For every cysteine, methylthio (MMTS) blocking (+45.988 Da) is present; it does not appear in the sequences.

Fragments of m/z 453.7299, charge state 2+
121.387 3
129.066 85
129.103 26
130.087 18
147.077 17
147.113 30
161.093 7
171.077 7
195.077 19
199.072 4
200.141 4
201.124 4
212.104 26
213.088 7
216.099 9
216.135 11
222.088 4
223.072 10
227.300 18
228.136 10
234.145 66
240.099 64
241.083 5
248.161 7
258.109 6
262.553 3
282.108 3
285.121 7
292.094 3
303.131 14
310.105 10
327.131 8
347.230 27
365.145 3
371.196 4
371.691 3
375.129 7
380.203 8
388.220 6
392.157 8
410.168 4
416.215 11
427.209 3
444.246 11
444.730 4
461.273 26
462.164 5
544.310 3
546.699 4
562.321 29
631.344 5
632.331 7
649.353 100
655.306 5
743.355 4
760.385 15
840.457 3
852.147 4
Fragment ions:
* 147.113 = y1
* 234.145 = y2
* 347.230 = y3
* 461.273 = y4
* 562.321 = y5
* 649.353 = y6
* 258.109 = b2
* 129.103 = y1-H2O
* 130.087 = y1-NH3
* 216.135 = y2-H2O
* 444.246 = y4-NH3
* 544.310 = y5-H2O
* 631.344 = y6-H2O
* 632.331 = y6-NH3
* 760.385 = y7-NH3
* 380.203 = y7-H2O^2+
* 240.099 = b2-H2O
* 241.083 = b2-NH3
* 327.131 = b3-H2O
* 655.306 = b6-H2O
* 444.730 = parent-H2O^2+
* 200.141 = internal-NL-CO
* 201.124 = internal-LS
* 216.099 = internal-QS
* 228.136 = internal-NL
* 285.121 = internal-STN-H2O
* 303.131 = internal-STN
* 416.215 = internal-STNL
First choice: EQSTNLSK, probability 99%
Chemical formula: C36H63N11O16; Theoretical neutral mass: 905.4454 Da; Explained intensity: 65%; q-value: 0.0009; Residues the ladder does not order: E1-Q2

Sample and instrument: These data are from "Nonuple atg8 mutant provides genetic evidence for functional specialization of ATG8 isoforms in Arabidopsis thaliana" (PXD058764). The material is from Arabidopsis thaliana. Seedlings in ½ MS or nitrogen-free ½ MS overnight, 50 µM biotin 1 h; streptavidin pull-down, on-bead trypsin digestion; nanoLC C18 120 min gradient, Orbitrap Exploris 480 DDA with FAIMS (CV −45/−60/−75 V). The sample: strain: Col-0; material: seedlings, 7-day-old; extract: streptavidin pull-down of biotinylated proteins, on-bead trypsin digest. Proteins were proteolysed with trypsin. The mass spectrometer used was Orbitrap Exploris 480, with HCD as the fragmentation method.